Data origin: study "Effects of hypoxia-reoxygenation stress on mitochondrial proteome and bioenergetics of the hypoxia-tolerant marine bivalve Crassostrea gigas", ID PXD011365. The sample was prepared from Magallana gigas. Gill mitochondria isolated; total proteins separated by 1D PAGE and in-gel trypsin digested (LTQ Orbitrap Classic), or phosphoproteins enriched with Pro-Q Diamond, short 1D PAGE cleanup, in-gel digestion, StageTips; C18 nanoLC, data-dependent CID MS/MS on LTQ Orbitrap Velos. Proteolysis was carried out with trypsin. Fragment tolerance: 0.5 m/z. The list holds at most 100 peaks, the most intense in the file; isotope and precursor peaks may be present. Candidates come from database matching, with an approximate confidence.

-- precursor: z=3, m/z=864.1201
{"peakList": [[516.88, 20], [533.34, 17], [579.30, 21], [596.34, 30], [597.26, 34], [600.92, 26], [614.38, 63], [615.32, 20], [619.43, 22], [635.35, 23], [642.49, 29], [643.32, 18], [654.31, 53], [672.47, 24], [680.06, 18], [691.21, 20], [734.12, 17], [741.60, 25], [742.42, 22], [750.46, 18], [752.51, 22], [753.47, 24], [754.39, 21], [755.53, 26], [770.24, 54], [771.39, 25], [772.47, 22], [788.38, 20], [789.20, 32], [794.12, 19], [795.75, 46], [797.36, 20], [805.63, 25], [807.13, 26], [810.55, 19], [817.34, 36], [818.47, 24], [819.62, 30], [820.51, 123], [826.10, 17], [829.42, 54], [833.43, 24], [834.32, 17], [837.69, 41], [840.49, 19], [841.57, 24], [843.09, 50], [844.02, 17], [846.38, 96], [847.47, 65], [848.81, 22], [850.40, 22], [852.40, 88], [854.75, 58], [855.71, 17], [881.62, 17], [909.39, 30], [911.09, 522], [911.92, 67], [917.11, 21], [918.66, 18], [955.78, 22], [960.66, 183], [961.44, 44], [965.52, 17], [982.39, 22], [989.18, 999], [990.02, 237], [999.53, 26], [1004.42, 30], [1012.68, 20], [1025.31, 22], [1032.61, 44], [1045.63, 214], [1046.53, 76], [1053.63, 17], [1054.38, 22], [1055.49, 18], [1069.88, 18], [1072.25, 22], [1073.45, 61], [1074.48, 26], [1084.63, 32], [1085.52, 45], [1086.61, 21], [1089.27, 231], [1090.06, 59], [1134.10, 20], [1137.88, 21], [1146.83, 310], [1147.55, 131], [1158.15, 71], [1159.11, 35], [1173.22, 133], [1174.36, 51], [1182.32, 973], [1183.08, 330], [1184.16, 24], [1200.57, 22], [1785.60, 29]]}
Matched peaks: y12 2+ 755.53, y15 2+ 911.09, y16 2+ 960.66, y17 2+ 989.18, y18 2+ 1045.63, y19 2+ 1089.27, y20 2+ 1146.83, y21 2+ 1182.32, b6 614.38, y7-H2O 841.57, b6-H2O 596.34, b8-NH3 753.47, b9-NH3 850.40, y22-H2O 3+ or y22-NH3 3+ 820.51, b21 2+ or y21-H2O 2+ 1173.22, b6 iso1 615.32
What it could be:
- NIADSLGVPLTEFTWSDKQELVK	near certain
PTMs: none; Chemical formula: C117H184N28O38; Share of listed intensity explained: 55%